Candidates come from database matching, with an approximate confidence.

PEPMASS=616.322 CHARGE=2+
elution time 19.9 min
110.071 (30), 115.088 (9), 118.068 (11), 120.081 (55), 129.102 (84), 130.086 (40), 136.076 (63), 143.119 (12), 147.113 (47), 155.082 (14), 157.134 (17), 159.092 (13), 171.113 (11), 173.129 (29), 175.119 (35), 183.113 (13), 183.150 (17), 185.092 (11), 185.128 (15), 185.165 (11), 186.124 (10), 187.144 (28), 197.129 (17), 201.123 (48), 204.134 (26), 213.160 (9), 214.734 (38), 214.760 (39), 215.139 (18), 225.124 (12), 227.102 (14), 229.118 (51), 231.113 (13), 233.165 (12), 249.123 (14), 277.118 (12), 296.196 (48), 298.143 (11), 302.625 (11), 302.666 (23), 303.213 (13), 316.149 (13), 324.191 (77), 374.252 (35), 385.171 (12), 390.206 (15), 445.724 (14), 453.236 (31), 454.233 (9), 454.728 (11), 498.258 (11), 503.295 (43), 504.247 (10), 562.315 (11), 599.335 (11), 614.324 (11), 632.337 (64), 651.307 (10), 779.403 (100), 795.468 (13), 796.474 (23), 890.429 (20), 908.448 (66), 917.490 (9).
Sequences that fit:
1. [Gln->pyro-Glu]-QLVEFEEARK	very strong, 99%
Molecular formula: C55H86N14O18; Monoisotopic mass: 1230.6245 Da; Intensity explained: 58%; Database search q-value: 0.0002; Protein: alpha-glucan, water dikinase (LOC100827121, I1GYJ5); Location: 309-318; Protein's organism: Brachypodium distachyon; Residues the ladder does not order: Q1-L2
Assignments: 120.081 immonium F, 129.102 y_1-H2O+, 130.086 y_1-NH3+, 147.113 y_1+, 185.165 internal LV-CO, 197.129 a_2+, 201.123 internal VE-CO, 213.160 internal LV, 225.124 b_2+, 229.118 internal VE, 249.123 internal EF-CO, 277.118 internal EF, 296.196 a_3+, 303.213 y_2+, 324.191 b_3+, 374.252 y_3+, 390.206 y_6++, 445.724 y_7-H2O++, 453.236 b_4+, 454.728 y_7++, 503.295 y_4+, 614.324 y_5-H2O+, 632.337 y_5+, 779.403 y_6+, 890.429 y_7-H2O+, 908.448 y_7+

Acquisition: Source species: Brachypodium distachyon. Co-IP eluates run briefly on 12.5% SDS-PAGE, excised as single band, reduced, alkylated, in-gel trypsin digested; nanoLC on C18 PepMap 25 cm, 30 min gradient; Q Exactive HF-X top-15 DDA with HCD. Conditions of this sample: material: leaf; health: healthy; extract: co-immunoprecipitation eluate, in-gel trypsin digest. Cleavage enzyme: trypsin. The peptide ions were fragmented by HCD.